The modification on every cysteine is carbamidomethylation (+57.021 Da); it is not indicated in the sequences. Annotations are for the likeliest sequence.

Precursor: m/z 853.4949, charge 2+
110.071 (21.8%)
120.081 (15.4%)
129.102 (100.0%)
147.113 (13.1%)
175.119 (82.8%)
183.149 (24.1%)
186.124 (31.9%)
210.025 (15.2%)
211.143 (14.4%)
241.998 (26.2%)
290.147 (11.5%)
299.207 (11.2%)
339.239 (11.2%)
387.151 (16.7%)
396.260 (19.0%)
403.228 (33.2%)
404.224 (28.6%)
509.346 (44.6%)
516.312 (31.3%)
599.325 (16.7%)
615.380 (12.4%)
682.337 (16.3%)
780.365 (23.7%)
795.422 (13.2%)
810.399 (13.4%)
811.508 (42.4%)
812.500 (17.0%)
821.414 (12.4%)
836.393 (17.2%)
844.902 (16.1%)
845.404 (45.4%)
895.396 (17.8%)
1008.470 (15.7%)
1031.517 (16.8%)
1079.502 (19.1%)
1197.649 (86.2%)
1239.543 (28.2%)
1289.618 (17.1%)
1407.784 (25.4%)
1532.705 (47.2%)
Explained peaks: none
Sequences that fit: unidentified
Observed mass: 1704.975 Da

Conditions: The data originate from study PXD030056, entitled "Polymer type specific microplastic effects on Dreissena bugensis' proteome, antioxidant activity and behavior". Organism of origin: Dreissena rostriformis bugensis. Conditions of this sample: material: digestive gland. The peptides result from digestion with trypsin. Spectrometer: Q Exactive HF-X.